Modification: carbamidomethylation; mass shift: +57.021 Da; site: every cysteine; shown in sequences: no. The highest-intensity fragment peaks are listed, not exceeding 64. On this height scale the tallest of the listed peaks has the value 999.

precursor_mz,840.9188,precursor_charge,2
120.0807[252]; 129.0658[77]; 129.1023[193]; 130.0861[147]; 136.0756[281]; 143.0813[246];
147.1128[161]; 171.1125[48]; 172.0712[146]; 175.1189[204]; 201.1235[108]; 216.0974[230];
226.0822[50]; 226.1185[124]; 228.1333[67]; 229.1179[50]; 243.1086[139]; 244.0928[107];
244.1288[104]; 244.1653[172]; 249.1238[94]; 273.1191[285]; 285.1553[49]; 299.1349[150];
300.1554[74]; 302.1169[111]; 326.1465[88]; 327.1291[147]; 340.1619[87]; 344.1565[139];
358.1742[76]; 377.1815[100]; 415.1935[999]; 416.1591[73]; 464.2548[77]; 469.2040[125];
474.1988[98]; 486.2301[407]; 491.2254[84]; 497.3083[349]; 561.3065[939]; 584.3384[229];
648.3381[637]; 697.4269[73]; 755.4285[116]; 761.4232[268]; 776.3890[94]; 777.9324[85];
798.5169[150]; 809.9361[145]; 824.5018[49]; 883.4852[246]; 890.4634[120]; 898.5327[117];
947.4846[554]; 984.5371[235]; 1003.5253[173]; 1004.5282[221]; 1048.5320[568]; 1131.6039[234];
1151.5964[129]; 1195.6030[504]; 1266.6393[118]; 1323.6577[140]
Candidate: (carb)-VTNGAFTGEISPGM(ox)IK (65%); (carb)-VTNGAFTGEISP(ox)GMIK (25%)
Protein match: Triosephosphate isomerase (TPI1, P60174) | Organism: Homo sapiens | Measured neutral mass: 1679.823 Da
What each peak is (top candidate):
F immonium: 120.08
internal GA: 129.07
y(1)-H2O: 129.10
y(1)-NH3: 130.09
b(1): 143.08
y(1): 147.11
internal NG: 172.07
internal IS: 201.12
internal TN: 216.10
b(2)-H2O: 226.12
internal NGA: 243.11
b(2): 244.13
internal FT: 249.12
internal TNG: 273.12
internal GEI: 300.16
internal PGM(ox): 302.12
b(3)-H2O: 340.16
internal TNGA: 344.16
b(3): 358.17
internal GAFT: 377.18
b(4): 415.19
y(4): 464.25
b(5)-NH3: 469.20
b(5): 486.23
y(5)-CH4SO: 497.31
y(5): 561.31
y(6)-CH4SO: 584.34
y(6): 648.34
y(7)-CH4SO: 697.43
y(7): 761.42
y(9)-CH4SO: 883.49
y(8): 890.46
y(9): 947.48
y(10)-CH4SO: 984.54
y(10): 1048.53
y(11)-CH4SO: 1131.60
y(11): 1195.60
y(12): 1266.64
y(13): 1323.66

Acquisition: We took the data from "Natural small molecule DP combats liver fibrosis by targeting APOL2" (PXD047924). Species sampled: Homo sapiens. Recorded for this sample: strain: LX-2; material: hepatic stellate cells (live-cell labeling); comparison: 20 µM DP-PT probe versus 20 µM DP-PT probe plus 100 µM DP. Protease: trypsin. The mass spectrometer used was Q Exactive, with HCD as the fragmentation method.